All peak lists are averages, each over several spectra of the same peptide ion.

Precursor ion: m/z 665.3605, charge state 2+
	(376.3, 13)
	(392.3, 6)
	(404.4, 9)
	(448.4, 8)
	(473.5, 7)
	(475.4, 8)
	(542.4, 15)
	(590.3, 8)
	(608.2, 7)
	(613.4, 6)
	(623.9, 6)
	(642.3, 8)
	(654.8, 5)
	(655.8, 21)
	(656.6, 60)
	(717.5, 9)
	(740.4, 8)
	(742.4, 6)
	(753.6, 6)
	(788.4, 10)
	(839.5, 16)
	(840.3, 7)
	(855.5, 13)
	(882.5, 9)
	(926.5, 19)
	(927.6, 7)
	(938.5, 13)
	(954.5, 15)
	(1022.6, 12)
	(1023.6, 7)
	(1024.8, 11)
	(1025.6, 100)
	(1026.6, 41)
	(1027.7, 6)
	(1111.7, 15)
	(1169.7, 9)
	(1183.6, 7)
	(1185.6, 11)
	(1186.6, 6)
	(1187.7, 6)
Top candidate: (+304.21)-SVVYEC(+57.02)LR
Conf.: 99%
PTMs: an iTRAQ 8-plex tag on the N-terminus and carbamidomethylation on C6 | Theoretical neutral mass: 1328.7065 Da | Matched intensity: 27% | Protein match: Allene oxide synthase, chloroplastic (CYP74A, Q96242) | Position in protein: 376-383 | Species: Arabidopsis thaliana
Annotated peaks: 656.6 = parent-H2O++, 839.5 = y6+, 938.5 = y7+, 882.5 = b5+, 448.4 = y3+, 590.3 = b3+, 740.4 = y5+, 473.5 = b2-H2O+, 840.3 = y6+ 13C, 753.6 = b4+, 392.3 = b1+

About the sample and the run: The sample material stems from Arabidopsis thaliana. Note that fragmentation was by CID. Fragment tolerance: 0.5 m/z.